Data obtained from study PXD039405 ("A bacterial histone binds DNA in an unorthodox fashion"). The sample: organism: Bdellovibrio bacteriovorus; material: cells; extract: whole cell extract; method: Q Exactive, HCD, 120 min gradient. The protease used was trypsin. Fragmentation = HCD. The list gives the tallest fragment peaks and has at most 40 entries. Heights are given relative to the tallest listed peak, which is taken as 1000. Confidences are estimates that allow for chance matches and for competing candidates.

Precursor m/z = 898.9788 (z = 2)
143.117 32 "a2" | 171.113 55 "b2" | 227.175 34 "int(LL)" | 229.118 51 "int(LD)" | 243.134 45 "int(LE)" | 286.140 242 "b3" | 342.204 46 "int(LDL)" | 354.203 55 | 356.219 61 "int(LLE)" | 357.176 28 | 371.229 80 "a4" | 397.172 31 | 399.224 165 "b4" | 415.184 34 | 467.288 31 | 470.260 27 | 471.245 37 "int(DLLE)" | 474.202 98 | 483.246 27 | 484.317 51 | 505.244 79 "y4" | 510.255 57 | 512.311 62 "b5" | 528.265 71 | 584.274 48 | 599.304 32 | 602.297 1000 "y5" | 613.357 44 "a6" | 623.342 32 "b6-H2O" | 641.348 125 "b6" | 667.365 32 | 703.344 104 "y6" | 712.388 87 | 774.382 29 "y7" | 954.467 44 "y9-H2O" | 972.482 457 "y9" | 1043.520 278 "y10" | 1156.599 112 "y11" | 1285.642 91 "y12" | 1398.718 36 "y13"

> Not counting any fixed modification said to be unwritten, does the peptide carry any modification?
Yes, it is modified: carbamidomethylation on C16.

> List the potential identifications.
GLDLLEIAPTATPPTC(cam)K
How sure: secure, 99%

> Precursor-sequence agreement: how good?
+2.3 ppm, based on a calculated m/z of 898.9768.

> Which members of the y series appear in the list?
y4, y5, y6, y7, y9, y10, y11, y12 and y13.

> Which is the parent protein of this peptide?
Translation initiation factor IF-3 (infC, A0A1Z3N990, Bdellovibrio bacteriovorus), residues 38 to 54.